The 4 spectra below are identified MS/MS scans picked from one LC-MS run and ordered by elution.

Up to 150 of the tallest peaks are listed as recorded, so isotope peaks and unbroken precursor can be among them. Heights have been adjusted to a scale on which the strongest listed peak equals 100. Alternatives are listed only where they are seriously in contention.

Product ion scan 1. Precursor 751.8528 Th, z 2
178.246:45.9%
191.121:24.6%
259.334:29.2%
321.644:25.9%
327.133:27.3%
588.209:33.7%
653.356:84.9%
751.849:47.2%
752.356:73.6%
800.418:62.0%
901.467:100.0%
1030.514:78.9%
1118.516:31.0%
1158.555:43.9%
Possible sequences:
1) ETNQETFGHNAVR - 0.90
Identified fragments:
- y8, 901.467
- y6, 653.356
- y9, 1030.514
- y7, 800.418
- y10, 1158.555
- b3-H2O, 327.133

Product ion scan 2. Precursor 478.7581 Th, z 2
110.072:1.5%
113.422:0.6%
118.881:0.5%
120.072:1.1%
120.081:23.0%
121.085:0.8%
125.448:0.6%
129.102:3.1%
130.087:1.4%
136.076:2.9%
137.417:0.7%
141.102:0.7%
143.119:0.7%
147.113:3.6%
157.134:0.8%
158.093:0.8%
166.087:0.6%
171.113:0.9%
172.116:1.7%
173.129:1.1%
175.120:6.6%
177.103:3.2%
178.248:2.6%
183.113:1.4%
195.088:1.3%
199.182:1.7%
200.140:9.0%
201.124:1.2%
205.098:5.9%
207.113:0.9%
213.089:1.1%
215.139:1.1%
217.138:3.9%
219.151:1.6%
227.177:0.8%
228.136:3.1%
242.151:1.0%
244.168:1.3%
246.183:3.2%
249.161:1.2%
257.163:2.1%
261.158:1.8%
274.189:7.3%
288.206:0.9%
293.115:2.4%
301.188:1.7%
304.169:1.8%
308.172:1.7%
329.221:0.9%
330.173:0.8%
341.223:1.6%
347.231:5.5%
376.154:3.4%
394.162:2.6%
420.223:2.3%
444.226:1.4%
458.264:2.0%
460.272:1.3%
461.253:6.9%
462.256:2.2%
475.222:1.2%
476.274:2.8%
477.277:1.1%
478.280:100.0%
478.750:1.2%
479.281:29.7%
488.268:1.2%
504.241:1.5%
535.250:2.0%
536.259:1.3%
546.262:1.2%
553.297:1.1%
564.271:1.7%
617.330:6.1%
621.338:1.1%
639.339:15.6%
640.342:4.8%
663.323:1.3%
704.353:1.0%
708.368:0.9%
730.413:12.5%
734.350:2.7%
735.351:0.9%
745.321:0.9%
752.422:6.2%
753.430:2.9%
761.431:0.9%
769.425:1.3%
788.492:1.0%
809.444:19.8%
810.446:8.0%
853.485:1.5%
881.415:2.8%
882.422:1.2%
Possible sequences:
1) FGIYETVK - 0.99
Identified fragments:
- F immonium, 120.081
- y7, 809.444
- y5, 639.339
- y7 13C, 810.446
- y6, 752.422
- b2, 205.098
- y3, 347.231
- y5 13C, 640.342
- y1, 147.113
- internal YET-H2O, 376.154
- a2, 177.103
- y2, 246.183
- y1-H2O, 129.102
- y6 13C, 753.430
- Y immonium, 136.076
- y4, 476.274
- internal YET, 394.162
- internal YE, 293.115
- y4-H2O, 458.264
- y1-NH3, 130.087
- internal TV-H2O, 183.113
- internal TV, 201.124
- internal TV-CO, 173.129
- y4 13C, 477.277
- y3-H2O, 329.221
- internal GI, 171.113
- F immonium 13C, 121.085
- internal GI-CO, 143.119

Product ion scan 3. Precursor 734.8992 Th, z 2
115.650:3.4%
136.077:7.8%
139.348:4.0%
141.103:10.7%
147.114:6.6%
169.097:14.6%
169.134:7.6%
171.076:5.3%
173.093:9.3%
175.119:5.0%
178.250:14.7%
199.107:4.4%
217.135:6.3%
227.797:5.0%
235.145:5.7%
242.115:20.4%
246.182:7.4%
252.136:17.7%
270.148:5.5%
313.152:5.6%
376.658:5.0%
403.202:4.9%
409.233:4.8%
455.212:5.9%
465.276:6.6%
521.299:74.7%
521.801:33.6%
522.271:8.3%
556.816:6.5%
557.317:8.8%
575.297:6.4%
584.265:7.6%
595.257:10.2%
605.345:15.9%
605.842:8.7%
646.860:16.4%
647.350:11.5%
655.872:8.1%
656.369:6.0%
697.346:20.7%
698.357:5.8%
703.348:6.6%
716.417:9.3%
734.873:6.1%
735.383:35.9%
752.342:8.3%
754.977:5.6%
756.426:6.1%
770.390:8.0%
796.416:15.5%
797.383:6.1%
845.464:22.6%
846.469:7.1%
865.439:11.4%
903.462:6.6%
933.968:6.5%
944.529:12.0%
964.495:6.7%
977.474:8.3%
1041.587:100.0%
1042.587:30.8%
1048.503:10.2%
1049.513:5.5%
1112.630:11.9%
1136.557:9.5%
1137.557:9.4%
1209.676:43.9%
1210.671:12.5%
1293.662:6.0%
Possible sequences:
1) ASTPAPVEEEIVVK - 0.99
Identified fragments:
- y9, 1041.587
- y9++, 521.299
- y11, 1209.676
- y9++ 13C, 521.801
- y9 13C, 1042.587
- y7, 845.464
- internal PVEEEI, 697.346
- b3-H2O, 242.115
- internal TPA-H2O, 252.136
- y12-H2O++, 646.860
- y11++, 605.345
- internal PA, 169.097
- y11 13C, 1210.671
- y8, 944.529
- y10, 1112.630
- y12-NH3++, 647.350
- internal PA-CO, 141.103
- y6, 716.417
- y10++ 13C, 557.317
- y11++ 13C, 605.842
- y12++, 655.872
- y2, 246.182
- y7 13C, 846.469
- y1, 147.114
- y10++, 556.816
- y12++ 13C, 656.369
- internal TPA, 270.148
- internal TP, 199.107

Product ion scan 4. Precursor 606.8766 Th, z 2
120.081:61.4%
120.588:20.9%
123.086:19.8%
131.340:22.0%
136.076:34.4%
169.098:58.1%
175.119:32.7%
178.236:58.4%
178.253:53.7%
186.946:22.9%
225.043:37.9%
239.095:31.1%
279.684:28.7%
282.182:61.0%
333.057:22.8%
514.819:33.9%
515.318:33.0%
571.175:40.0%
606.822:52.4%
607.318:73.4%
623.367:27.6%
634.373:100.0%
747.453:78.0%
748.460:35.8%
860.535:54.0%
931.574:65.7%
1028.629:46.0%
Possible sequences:
1) AIPALLAIFQR - 0.99
Identified fragments:
- y5, 634.373
- y6, 747.453
- y8, 931.574
- F immonium, 120.081
- b3, 282.182
- internal PA, 169.098
- y7, 860.535
- y9, 1028.629
- y6 13C, 748.460
- y9++, 514.819
- y9++ 13C, 515.318
- y1, 175.119

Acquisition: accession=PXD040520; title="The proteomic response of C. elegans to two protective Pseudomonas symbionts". The biological source of the sample is Caenorhabditis elegans. Recorded for this sample: material: whole body; genotype: wild type; treatment: Pseudomonas lurida MYb11; time: 12 h post L4 (young adult); medium: peptone-free medium plates. Digestion protease: trypsin. Instrument used: Orbitrap Fusion Lumos. Fragmentation used: HCD.